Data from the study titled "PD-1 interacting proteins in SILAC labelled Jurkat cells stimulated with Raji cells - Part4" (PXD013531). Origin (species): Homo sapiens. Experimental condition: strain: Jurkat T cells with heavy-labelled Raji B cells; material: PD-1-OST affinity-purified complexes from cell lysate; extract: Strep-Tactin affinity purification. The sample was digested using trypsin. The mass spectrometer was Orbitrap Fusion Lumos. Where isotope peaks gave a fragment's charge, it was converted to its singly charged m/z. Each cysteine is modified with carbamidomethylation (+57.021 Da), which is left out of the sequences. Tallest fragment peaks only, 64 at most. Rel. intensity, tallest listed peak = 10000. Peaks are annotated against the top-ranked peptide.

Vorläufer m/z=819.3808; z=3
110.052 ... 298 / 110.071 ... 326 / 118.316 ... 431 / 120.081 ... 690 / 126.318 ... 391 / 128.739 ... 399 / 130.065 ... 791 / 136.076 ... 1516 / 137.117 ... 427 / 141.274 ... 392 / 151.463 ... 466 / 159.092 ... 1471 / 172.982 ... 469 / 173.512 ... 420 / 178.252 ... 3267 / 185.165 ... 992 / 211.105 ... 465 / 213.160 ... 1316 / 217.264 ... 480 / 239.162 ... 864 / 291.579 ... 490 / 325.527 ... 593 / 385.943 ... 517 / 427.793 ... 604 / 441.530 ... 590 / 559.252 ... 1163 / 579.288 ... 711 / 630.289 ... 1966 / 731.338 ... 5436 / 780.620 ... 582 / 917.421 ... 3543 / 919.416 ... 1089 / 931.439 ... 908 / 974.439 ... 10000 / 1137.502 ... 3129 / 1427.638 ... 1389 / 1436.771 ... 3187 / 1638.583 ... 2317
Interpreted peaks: y4 at 559.25; y5 +A at 630.29; y6 +T at 731.34; y7 +W at 917.42; y8 +G at 974.44; y9 +Y at 1137.50; b2 +LV at 213.16; b8 at 931.44; a2 at 185.17; imm(Y) at 136.08; imm(W) at 159.09
Candidate: LVTSPCCIVTSTYGWTANMER(+10.01) (prob. 0.90)
PTMs: a heavy SILAC label on R21 | Chemical formula: C98[13C]6H164N24[15N]4O34S3 | Calculated mass: 2455.1210 Da | Mass error: -0.2 ppm | Organism: Homo sapiens | Observed mass: 2455.121 Da | Residues the ladder does not order: L1-V2, T3-I8, V9-T12, N18-R21